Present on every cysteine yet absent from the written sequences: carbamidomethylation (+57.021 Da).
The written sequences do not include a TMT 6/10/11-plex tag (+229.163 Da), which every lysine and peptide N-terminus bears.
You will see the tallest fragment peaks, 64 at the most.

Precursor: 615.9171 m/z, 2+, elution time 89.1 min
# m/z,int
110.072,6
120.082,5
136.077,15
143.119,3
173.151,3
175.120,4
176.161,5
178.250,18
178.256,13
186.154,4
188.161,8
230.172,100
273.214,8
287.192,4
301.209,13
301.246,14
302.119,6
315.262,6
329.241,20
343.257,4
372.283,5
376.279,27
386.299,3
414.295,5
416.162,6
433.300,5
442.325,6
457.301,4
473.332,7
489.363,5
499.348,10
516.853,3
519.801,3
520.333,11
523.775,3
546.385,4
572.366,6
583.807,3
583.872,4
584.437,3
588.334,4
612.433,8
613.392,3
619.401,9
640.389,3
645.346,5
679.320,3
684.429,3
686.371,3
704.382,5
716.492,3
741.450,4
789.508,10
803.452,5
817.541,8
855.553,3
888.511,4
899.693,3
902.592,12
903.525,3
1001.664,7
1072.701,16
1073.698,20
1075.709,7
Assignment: VIGIVSGK (prob. 0.99)
Mods: only the fixed ones | Error: +6.8 ppm | Cleavages seen: 7 of 7 | Protein: Iron-sulfur cluster carrier protein (Dhaf_1985, B8FRB0) | Position in protein: 39-46 | Organism: Desulfitobacterium hafniense | Neutral mass: 1229.820 Da
Explained peaks: y1 376.28; y2 433.30; y3 520.33; y4 619.40; y6 789.51; y7 902.59; b1 329.24; b2 442.33; b3 499.35; b4 612.43; b7 855.55; a1 301.25; a4 584.44; cleaved tag 230.17

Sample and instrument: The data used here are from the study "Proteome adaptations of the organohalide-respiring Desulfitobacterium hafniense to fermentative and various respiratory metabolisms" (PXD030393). The sample is from Desulfitobacterium hafniense DCB-2. The sample was digested using trypsin. The mass spectrometer used was Orbitrap Fusion Lumos, with HCD as the fragmentation method.